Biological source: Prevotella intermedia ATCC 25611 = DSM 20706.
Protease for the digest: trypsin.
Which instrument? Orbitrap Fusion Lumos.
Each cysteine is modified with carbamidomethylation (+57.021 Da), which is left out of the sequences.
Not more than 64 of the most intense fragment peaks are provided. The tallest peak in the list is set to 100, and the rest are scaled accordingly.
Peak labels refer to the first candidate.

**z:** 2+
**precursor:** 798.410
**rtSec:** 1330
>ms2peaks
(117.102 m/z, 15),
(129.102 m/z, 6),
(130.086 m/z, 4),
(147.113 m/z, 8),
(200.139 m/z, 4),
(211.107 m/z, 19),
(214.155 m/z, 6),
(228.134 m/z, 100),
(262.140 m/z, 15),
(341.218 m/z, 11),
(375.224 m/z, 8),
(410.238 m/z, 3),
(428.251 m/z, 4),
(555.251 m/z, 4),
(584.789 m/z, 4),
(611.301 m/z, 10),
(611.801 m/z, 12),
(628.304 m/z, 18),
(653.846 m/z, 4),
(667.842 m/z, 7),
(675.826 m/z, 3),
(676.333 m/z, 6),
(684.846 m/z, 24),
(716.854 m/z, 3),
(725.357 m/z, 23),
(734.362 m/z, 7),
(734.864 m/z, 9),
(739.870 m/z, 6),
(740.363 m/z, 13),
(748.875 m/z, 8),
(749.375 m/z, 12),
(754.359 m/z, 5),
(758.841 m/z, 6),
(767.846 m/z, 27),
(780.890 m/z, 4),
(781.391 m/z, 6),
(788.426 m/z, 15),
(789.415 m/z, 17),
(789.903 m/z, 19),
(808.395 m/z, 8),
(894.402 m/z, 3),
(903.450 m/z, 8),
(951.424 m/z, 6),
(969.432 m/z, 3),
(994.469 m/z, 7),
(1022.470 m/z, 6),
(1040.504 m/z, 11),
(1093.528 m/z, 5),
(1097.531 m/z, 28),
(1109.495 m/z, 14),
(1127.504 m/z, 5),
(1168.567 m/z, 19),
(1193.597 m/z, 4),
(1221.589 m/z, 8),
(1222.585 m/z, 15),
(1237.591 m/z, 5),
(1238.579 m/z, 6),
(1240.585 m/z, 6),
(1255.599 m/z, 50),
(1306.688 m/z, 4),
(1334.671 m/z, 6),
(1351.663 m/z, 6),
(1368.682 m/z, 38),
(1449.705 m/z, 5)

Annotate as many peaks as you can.
y1 +K = 147.11, y2 +D = 262.14, y3 +L = 375.22, y6 +REQ = 788.43, y7 +D = 903.45, y8 +H = 1040.50, y9 +G = 1097.53, y10 +A = 1168.57, y10 2+ = 584.79, y11 +S = 1255.60, y11 2+ = 628.30, y12 +I = 1368.68, y12 2+ = 684.85, y13 2+ +Q = 748.88, b2 +VQ = 228.13, b3 +I = 341.22, b4 +S = 428.25, b8 = 808.40, b10 +RE = 1093.53, b11 +Q = 1221.59, b11 2+ = 611.30, b12 +L = 1334.67, b12 2+ = 667.84, b13 +D = 1449.71, b13 2+ = 725.36, y1-H2O = 129.10, y1-NH3 = 130.09, y11-H2O = 1237.59, y11-NH3 = 1238.58, y12-NH3 = 1351.66, y13-H2O 2+ = 739.87, y13-NH3 2+ = 740.36, b2-NH3 = 211.11, b4-H2O = 410.24, a2 = 200.14, a11 = 1193.60, a12 = 1306.69, precursor-NH3 2+ = 789.90, b11 2+ iso1 = 611.80, y13 2+ iso1 = 749.38

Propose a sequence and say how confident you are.
VQISAGHDREQLDK
ID confidence: high
Other candidates: -